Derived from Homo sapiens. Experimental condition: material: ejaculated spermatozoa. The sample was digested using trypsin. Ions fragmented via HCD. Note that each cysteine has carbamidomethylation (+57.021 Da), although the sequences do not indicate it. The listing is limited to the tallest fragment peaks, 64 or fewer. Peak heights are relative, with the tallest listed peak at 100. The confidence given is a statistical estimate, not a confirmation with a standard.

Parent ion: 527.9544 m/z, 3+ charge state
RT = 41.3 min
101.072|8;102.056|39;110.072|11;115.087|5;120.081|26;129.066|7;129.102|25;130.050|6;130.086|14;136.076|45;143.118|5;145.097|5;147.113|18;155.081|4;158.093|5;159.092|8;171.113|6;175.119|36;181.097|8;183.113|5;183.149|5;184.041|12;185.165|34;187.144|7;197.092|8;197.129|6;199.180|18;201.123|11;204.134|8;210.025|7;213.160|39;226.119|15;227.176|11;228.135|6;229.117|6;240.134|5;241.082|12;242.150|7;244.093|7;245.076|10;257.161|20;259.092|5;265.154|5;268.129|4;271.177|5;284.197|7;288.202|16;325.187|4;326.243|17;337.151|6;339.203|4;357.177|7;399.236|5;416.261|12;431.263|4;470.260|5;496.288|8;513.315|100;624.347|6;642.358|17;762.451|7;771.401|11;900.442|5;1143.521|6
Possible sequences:
  LVLLGADEEEPQLR - 0.99
Modified residues: none | Chemical formula: C69H116N18O24 | Matched intensity: 63% | Organism: Homo sapiens | Measured neutral mass: 1580.841 Da
Fragment matches: 101.07 Q immonium, 102.06 E immonium, 129.07 internal-GA, 143.12 internal-LG-CO, 158.09 y1-NH3, 171.11 internal-LG, 175.12 y1, 185.17 a2, 199.18 internal-LL-CO, 213.16 b2, 226.12 internal-PQ, 227.18 internal-LL, 241.08 internal-EE-H2O, 242.15 internal-QL, 244.09 internal-GAD, 245.08 internal-DE, 257.16 y4++, 259.09 internal-EE, 271.18 y2-NH3, 284.20 internal-LLG, 288.20 y2, 326.24 b3, 339.20 internal-PQL, 357.18 internal-LGAD, 399.24 y3-NH3, 416.26 y3, 496.29 y4-NH3, 513.32 y4, 624.35 y5-H2O, 642.36 y5, 771.40 y6, 900.44 y7, 1143.52 y10